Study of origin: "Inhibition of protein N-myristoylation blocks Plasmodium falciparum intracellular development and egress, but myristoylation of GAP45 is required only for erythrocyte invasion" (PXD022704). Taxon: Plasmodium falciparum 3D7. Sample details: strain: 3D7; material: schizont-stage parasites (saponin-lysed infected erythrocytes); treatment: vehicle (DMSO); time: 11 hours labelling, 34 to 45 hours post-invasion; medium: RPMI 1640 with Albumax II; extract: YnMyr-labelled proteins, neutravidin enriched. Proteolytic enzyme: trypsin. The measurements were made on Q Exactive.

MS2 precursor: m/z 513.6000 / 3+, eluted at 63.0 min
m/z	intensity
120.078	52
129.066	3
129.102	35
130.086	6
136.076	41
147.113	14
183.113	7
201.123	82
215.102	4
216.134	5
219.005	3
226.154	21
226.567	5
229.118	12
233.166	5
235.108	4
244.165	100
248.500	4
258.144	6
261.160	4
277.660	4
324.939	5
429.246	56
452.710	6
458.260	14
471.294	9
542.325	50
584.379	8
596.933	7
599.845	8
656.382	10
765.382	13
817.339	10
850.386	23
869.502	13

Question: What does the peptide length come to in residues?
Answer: Length: 13 residues.

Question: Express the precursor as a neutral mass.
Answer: Evaluating 3 × (m/z − 1.00728) gives 1537.778 Da.

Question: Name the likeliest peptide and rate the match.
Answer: KESLYNDFIANPK (confidence 99%)

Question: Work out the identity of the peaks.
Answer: 244.17 y2, 201.12 internal SL, 429.25 y4, 542.33 y5, 136.08 immonium Y, 129.10 y1-18, 850.39 b7, 226.15 y2-18, 147.11 y1, 458.26 b4, 183.11 internal SL-18, 258.14 b2, 130.09 y1-17, 233.17 internal FI-28, 261.16 internal FI

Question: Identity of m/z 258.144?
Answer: m/z 258.144 is due to b2, that is, the first 2 residues (KE), charge 1+.

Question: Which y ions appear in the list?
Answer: y1, y2, y4 and y5.